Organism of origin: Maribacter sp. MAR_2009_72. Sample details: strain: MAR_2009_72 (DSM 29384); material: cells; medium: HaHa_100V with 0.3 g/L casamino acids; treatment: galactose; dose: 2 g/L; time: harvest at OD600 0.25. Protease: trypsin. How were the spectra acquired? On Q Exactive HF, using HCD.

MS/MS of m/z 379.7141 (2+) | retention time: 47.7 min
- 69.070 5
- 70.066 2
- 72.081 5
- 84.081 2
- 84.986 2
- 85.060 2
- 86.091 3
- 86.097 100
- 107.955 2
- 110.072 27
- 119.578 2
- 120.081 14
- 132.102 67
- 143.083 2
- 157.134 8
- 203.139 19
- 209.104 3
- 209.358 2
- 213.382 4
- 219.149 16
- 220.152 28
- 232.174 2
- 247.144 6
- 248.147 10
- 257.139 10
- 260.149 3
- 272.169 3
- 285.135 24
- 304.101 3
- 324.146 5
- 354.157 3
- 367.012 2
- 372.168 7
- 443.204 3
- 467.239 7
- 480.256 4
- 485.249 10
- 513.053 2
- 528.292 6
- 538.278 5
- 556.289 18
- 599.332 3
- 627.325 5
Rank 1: HFSLAAI (99%)
Modifications: none
Calculated monoisotopic mass: 757.4123 Da
Intensity explained: 72%
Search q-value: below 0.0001
Precursor neutral mass: 757.414 Da
Residues the ladder does not order: H1-F2
What each peak is: 132.102 (y1); 203.139 (y2); 285.135 (b2); 372.168 (b3); 485.249 (b4); 556.289 (b5); 627.325 (b6); 354.157 (b3-H2O); 467.239 (b4-H2O); 538.278 (b5-H2O); 257.139 (a2); 528.292 (a5); 599.332 (a6); 143.083 (int AA); 86.097 (imm. L/I); 110.072 (imm. H); 120.081 (imm. F)